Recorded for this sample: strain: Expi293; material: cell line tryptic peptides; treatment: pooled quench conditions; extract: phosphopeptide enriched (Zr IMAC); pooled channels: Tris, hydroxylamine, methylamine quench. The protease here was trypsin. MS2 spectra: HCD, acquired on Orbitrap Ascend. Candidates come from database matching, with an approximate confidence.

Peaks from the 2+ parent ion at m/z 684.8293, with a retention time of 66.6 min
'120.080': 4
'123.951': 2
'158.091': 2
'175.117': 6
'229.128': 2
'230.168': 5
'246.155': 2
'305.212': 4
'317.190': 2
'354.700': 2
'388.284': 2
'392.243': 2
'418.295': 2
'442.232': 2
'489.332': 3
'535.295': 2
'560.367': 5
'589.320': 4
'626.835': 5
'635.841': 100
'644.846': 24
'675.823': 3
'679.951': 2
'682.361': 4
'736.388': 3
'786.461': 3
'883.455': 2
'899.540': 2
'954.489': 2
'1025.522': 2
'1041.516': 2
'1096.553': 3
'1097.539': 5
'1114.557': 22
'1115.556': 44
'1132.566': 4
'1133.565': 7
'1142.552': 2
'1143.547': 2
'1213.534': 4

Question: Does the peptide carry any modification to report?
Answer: Reportable modification: yes; a TMTpro tag on the N-terminus and phosphorylation on S3.

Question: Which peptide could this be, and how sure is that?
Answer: [TMTpro]-SQS[Phospho]FFAAAR, 95%

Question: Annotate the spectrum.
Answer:
imm F: 120.08
y1-NH3: 158.09
y1: 175.12
y2-NH3: 229.13
y2: 246.16
intact tag: 305.21
y3: 317.19
b1: 392.24
y5: 535.30
b3-H3PO4: 589.32
precursor-H3PO4^2: 635.84
precursor-H2O^2: 675.82
y6: 682.36
b4-H3PO4: 736.39
b5-H3PO4: 883.46
b6-H3PO4: 954.49
b7-H3PO4: 1025.52

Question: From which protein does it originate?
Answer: Insulin receptor substrate 4 (IRS4, O14654, Homo sapiens), residues 1089 to 1097 (shared; other genes: 1).

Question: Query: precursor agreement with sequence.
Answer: Compared with the calculated m/z (684.8353), the error amounts to -8.7 ppm.

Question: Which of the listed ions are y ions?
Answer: y1, y2, y3, y5 and y6.